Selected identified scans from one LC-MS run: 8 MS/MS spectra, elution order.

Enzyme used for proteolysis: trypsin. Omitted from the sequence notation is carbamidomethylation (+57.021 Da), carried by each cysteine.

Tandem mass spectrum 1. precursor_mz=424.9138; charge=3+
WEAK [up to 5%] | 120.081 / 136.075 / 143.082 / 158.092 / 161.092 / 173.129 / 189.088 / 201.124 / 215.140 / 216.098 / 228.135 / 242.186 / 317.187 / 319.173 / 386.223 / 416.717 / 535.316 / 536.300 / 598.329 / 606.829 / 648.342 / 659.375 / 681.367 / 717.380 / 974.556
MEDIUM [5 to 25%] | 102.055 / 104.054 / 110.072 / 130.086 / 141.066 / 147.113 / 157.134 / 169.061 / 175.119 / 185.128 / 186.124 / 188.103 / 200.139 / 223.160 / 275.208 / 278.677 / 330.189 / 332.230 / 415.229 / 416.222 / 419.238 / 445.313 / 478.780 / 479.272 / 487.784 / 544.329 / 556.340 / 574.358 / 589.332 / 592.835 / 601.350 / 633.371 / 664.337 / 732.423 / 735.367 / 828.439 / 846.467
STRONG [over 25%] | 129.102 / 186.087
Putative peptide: ANIKNGTELGKK (99%)
Modifications: none
Formula: C54H97N17O18
Theoretical neutral mass: 1271.7197 Da
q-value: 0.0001
Annotation: 102.055 is immonium E, 129.102 is y1-H2O, 130.086 is y1-NH3, 147.113 is y1, 158.092 is a2, 169.061 is b2-NH3, 186.087 is b2, 186.124 is internal GK, 200.139 is internal NI-CO, 223.160 is y4++, 228.135 is internal NI, 242.186 is internal IK, 275.208 is y2, 278.677 is y5-H2O++, 332.230 is y3, 415.229 is y8-NH3++, 419.238 is p-NH3+++, 445.313 is y4, 478.780 is y9-H2O++, 479.272 is y9-NH3++, 487.784 is y9++, 535.316 is y10-H2O++, 544.329 is y10++, 556.340 is y5-H2O, 574.358 is y5, 592.835 is y11-NH3++, 598.329 is b6, 601.350 is y11++, 681.367 is b7-H2O, 732.423 is y7, 846.467 is y8, 974.556 is y9

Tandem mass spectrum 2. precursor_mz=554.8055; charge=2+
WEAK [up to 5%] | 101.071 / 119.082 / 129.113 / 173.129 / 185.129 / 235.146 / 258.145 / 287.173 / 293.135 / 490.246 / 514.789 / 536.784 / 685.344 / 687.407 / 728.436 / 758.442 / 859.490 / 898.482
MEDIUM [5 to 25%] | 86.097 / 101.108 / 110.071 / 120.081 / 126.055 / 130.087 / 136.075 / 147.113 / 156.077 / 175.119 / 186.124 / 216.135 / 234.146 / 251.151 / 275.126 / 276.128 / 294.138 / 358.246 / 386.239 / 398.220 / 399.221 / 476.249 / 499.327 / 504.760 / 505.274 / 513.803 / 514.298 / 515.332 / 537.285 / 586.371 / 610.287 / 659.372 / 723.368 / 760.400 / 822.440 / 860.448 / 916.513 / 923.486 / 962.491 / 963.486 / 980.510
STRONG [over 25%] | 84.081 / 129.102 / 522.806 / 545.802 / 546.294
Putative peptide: KGTVLTQM(ox)SK (99%)
Modifications: oxidation on M8
Formula: C46H85N13O16S
Theoretical neutral mass: 1107.5958 Da
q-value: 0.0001
Annotation: 84.081 is immonium K-NH3, 86.097 is immonium L/I, 101.071 is immonium Q, 101.108 is a1, 129.102 is y1-H2O, 130.087 is y1-NH3, 147.113 is y1, 186.124 is b2, 216.135 is y2-H2O, 234.146 is y2, 258.145 is internal GTV, 287.173 is b3, 358.246 is a4, 386.239 is b4, 499.327 is b5, 522.806 is p-CH4SO++, 545.802 is p-H2O++, 546.294 is p-NH3++, 610.287 is y5, 659.372 is y6-CH4SO, 723.368 is y6, 728.436 is b7, 758.442 is y7-CH4SO, 822.440 is y7, 859.490 is y8-CH4SO, 916.513 is y9-CH4SO, 923.486 is y8, 962.491 is b9, 963.486 is y9-NH3, 980.510 is y9

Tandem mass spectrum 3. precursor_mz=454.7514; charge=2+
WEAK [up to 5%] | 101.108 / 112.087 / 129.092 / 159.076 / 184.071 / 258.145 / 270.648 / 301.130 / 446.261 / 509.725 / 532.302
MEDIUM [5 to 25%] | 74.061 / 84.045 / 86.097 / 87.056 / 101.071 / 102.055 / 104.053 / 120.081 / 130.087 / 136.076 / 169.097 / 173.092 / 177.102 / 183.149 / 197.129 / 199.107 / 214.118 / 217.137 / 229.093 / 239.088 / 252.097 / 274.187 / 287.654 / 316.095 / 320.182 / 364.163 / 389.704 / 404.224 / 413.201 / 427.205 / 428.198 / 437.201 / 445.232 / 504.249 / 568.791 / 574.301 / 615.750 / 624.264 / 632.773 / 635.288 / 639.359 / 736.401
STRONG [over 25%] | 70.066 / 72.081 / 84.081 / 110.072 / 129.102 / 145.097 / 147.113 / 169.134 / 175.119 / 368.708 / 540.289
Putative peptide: TAPVLHDR (99%)
Modifications: none
Formula: C39H65N13O12
Theoretical neutral mass: 907.4876 Da
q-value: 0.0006
Annotation: 70.066 is immonium P, 72.081 is immonium V, 74.061 is a1, 86.097 is immonium L/I, 110.072 is immonium H, 112.087 is immonium R-NH3, 145.097 is a2, 169.097 is internal AP, 169.134 is internal PV-CO, 173.092 is b2, 175.119 is y1, 197.129 is internal PV, 270.648 is y4++, 320.182 is y5++, 368.708 is y6++, 404.224 is y7++, 427.205 is y3, 540.289 is y4, 639.359 is y5

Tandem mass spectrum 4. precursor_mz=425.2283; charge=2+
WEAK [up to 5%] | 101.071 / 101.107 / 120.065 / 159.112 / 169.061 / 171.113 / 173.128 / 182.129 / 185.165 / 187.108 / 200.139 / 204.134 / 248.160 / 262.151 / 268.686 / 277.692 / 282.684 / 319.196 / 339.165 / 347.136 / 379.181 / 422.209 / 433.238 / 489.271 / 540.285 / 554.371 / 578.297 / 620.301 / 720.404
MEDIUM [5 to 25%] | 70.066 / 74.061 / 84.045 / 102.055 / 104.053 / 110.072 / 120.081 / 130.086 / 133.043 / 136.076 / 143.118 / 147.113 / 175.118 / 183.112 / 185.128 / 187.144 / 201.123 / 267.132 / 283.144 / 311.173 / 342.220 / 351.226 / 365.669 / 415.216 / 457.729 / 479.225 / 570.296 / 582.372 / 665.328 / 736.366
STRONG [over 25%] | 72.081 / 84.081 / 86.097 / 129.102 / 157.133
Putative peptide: LASVCATK (99%)
Modifications: only the fixed ones
Formula: C35H64N10O12S
Theoretical neutral mass: 848.4426 Da
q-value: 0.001
Annotation: 72.081 is immonium V, 74.061 is immonium T, 84.081 is immonium K-NH3, 86.097 is immonium L/I, 101.107 is immonium K, 129.102 is y1-H2O, 130.086 is y1-NH3, 133.043 is immonium C(cam), 147.113 is y1, 157.133 is a2, 159.112 is internal SV-CO, 185.128 is b2, 187.108 is internal SV, 248.160 is y2, 319.196 is y3, 347.136 is internal SVC, 479.225 is y4, 578.297 is y5, 665.328 is y6, 736.366 is y7

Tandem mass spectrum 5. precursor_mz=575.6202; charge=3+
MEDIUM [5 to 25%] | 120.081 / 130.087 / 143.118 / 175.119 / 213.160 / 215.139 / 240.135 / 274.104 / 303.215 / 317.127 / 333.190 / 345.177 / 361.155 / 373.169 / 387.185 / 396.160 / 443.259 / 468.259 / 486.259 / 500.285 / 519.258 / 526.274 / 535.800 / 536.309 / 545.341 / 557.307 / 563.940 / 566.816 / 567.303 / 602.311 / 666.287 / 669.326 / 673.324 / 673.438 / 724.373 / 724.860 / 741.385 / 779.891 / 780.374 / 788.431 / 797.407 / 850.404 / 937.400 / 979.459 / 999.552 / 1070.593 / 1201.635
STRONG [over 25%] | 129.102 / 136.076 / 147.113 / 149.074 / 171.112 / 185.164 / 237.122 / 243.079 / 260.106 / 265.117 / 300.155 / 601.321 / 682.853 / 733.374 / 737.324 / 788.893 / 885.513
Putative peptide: MQTYMANPDKIERK (99%)
Modifications: none
Formula: C73H121N21O23S2
Theoretical neutral mass: 1723.8386 Da
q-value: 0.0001
Annotation: 129.102 is y1-H2O, 130.087 is y1-NH3, 136.076 is immonium Y, 147.113 is y1, 237.122 is internal TY-CO, 243.079 is b2-NH3, 260.106 is b2, 265.117 is internal TY, 303.215 is y2, 317.127 is internal MAN, 361.155 is b3, 396.160 is internal TYM, 443.259 is y7++, 486.259 is internal DKIE, 500.285 is y8++, 535.800 is y9++, 545.341 is y4, 601.321 is y10++, 673.438 is y5, 682.853 is y11++, 724.373 is y12-H2O++, 724.860 is y12-NH3++, 733.374 is y12++, 788.893 is y13-NH3++, 797.407 is y13++, 885.513 is y7, 937.400 is b8, 999.552 is y8, 1070.593 is y9, 1201.635 is y10

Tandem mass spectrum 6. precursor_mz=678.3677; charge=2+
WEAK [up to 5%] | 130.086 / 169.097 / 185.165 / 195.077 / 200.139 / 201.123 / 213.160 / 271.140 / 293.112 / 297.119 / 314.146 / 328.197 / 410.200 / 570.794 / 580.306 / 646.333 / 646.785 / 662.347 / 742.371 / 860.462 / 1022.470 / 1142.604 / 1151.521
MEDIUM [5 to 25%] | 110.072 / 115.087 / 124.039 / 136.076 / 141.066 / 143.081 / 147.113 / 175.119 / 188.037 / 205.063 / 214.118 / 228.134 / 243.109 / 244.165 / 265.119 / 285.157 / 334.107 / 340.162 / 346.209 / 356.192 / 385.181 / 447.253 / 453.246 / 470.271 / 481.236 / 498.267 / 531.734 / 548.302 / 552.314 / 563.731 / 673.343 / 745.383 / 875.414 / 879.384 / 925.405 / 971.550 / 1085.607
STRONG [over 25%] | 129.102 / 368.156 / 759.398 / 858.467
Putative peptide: AAAGNIVPNTTGAAK (99%)
Modifications: none
Formula: C57H98N18O20
Theoretical neutral mass: 1354.7205 Da
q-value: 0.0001
Annotation: 115.087 is a2, 129.102 is y1-H2O, 130.086 is y1-NH3, 143.081 is b2, 147.113 is y1, 185.165 is internal IV-CO, 200.139 is y2-H2O, 201.123 is y2-NH3, 213.160 is internal IV, 214.118 is b3, 228.134 is internal NI, 243.109 is internal AGN, 271.140 is b4, 285.157 is internal GNI, 314.146 is internal AAGN, 328.197 is y4-H2O, 346.209 is y4, 356.192 is internal AGNI, 368.156 is b5-NH3, 385.181 is b5, 447.253 is y5, 470.271 is a6, 481.236 is b6-NH3, 498.267 is b6, 548.302 is y6, 580.306 is b7-NH3, 662.347 is y7, 742.371 is y8-NH3, 759.398 is y8, 858.467 is y9, 971.550 is y10, 1142.604 is y12

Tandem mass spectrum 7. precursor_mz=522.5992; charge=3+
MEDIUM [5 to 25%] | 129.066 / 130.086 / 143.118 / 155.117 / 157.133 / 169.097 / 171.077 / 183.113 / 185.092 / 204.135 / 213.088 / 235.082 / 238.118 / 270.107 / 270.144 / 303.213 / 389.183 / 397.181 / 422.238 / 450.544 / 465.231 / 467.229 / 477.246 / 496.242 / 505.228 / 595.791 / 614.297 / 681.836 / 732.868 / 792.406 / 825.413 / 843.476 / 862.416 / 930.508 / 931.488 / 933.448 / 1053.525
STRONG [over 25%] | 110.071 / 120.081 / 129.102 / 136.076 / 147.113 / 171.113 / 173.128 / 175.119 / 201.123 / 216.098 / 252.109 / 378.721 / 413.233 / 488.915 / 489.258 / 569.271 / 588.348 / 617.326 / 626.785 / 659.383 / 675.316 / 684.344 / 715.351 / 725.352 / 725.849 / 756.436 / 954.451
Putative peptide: TPGYSDSLKGADNLK (90%)
Modifications: none
Formula: C67H108N18O25
Theoretical neutral mass: 1564.7733 Da
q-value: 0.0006
Annotation: 129.102 is y1-H2O, 130.086 is y1-NH3, 136.076 is immonium Y, 147.113 is y1, 171.113 is a2, 238.118 is b3-H2O, 488.915 is y14+++, 617.326 is y6, 684.344 is y13++, 732.868 is y14++

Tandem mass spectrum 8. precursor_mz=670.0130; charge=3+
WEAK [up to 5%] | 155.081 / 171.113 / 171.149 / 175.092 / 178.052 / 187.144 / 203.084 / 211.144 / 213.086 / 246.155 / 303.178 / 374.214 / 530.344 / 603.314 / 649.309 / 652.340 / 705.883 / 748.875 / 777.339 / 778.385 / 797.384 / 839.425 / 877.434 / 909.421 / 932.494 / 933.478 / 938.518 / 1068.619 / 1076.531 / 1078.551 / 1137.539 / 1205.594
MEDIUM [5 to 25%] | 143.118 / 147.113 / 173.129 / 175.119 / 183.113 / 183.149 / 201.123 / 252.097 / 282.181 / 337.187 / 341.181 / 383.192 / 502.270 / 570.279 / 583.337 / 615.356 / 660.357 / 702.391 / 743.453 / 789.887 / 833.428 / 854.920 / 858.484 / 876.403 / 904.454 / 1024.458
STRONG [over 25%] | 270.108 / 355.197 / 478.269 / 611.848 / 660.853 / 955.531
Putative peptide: VTVPDKYTGDVMGDLNKR (99%)
Modifications: none
Formula: C86H142N24O29S
Theoretical neutral mass: 2007.0095 Da
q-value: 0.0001
Annotation: 173.129 is a2, 175.119 is y1, 183.113 is b2-H2O, 201.123 is b2, 282.181 is b3-H2O, 530.344 is y4, 570.279 is y15+++, 702.391 is y6, 748.875 is y13++, 797.384 is y14-H2O++, 833.428 is y7, 854.920 is y15++, 904.454 is y16++, 932.494 is y8, 1076.531 is b10, 1205.594 is y11